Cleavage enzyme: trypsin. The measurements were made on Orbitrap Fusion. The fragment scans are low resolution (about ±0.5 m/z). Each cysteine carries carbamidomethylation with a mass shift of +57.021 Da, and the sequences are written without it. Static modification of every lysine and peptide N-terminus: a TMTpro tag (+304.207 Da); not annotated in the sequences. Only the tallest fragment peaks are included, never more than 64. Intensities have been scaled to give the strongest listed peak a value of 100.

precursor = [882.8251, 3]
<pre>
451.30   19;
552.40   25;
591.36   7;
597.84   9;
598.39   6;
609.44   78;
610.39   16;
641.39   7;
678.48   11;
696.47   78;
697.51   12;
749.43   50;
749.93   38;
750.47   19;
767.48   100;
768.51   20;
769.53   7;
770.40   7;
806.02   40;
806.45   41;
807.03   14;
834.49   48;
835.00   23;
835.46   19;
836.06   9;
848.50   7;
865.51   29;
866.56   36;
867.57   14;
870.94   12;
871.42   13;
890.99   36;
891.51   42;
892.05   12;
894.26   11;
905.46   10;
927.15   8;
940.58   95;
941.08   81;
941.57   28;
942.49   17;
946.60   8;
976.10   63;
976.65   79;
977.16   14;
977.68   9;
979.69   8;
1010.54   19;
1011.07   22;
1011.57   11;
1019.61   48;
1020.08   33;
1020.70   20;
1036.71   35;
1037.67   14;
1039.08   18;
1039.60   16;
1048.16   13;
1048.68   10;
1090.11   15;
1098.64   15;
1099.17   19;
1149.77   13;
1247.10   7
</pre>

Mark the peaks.
451.30 → y1+
552.40 → y2+
609.44 → y3+
696.47 → y4+
767.48 → y5+
866.56 → y6+
979.69 → y7+
1036.71 → y8+
1149.77 → y9+
597.84 → b7++
641.39 → b8++
749.43 → b10++
806.02 → b11++
834.49 → b12++
890.99 → b13++
940.58 → b14++
976.10 → b15++
1019.61 → b16++
1048.16 → b17++
1098.64 → b18++
591.36 → y3-H2O+
678.48 → y4-H2O+
848.50 → y6-H2O+
1010.54 → b16-H2O++
1039.08 → b17-H2O++
610.39 → y3+ isotope
697.51 → y4+ isotope
768.51 → y5+ isotope
867.57 → y6+ isotope
1037.67 → y8+ isotope

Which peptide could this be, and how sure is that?
TIFLYHDSTDIGLVASGTK (near certain)